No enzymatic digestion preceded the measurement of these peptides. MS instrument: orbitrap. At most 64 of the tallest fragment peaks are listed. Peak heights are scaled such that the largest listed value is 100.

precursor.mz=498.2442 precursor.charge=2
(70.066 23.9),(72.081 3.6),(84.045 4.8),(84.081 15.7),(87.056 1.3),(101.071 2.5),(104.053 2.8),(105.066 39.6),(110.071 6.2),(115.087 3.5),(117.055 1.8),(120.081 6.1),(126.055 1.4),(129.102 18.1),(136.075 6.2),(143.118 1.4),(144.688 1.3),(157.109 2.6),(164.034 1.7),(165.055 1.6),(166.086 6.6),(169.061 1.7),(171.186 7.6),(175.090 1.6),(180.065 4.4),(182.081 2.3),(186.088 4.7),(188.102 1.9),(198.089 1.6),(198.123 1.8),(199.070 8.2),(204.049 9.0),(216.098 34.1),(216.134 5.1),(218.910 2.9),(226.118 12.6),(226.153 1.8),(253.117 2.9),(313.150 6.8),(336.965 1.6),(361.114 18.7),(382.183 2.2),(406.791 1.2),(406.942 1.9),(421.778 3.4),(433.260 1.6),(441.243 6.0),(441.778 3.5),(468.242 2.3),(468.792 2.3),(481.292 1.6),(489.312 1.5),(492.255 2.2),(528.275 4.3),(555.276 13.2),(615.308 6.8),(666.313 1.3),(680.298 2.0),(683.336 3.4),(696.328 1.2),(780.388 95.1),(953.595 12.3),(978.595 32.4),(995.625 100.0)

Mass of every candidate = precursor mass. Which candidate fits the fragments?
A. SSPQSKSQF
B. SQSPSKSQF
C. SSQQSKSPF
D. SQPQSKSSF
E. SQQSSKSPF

(D)
The number of matched b and y ions is 2 for A, 4 for B, 1 for C, 8 for D and 3 for E.

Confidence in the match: 0.99
Assignments:
780.388	y7
216.098	b2
70.066	imm(P)
84.081	imm(K-NH3)
555.276	y5
199.070	b2-NH3
313.150	b3
615.308	internal PQSKSS
166.086	y1
120.081	imm(F)
441.243	internal PQSK
84.045	imm(Q-NH3)
528.275	internal PQSKS
683.336	y6
253.117	y2
101.071	imm(Q)
468.242	y4
382.183	y7-NH3++
188.102	a2
198.089	b2-H2O
666.313	y6-NH3